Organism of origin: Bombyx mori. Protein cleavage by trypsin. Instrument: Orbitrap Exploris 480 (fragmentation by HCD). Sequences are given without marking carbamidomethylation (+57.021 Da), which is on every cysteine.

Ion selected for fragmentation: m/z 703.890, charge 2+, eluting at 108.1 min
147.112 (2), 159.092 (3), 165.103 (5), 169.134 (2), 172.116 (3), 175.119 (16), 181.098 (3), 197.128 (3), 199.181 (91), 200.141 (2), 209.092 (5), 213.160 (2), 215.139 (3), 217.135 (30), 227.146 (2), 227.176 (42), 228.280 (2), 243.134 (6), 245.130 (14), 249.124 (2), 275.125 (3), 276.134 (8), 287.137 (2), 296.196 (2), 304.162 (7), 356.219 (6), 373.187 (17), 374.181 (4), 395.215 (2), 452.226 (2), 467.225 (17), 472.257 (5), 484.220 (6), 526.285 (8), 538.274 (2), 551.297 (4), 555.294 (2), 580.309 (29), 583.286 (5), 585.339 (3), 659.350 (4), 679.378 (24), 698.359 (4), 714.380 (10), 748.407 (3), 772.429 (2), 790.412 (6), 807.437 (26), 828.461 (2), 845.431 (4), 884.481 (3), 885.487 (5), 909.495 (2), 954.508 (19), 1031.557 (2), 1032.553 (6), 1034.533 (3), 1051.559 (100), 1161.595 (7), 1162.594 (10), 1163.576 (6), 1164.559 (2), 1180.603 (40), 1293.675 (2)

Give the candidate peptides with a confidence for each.
LIEPFQVLYER (0.99)

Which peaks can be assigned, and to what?
y8 at 1051.559, a2 at 199.181, b2 at 227.176, y9 at 1180.603, int(PF-CO) at 217.135, y4 at 580.309, y6 at 807.437, y5 at 679.378, y7 at 954.508, y3 at 467.225, int(PFQ) at 373.187, y1 at 175.119, int(PF) at 245.130, y9-H2O at 1162.594, int(FQ) at 276.134, y8++ at 526.285, y2 at 304.162, y6-NH3 at 790.412, int(IE) at 243.134, b3 at 356.219, y9-NH3 at 1163.576, int(PFQV) at 472.257, y8-NH3 at 1034.533, int(PFQVL) at 585.339, int(IE-CO) at 215.139, int(PFQVLY) at 748.407, y10 at 1293.675, y6-H2O++ at 395.215, y2-NH3 at 287.137, int(VL) at 213.160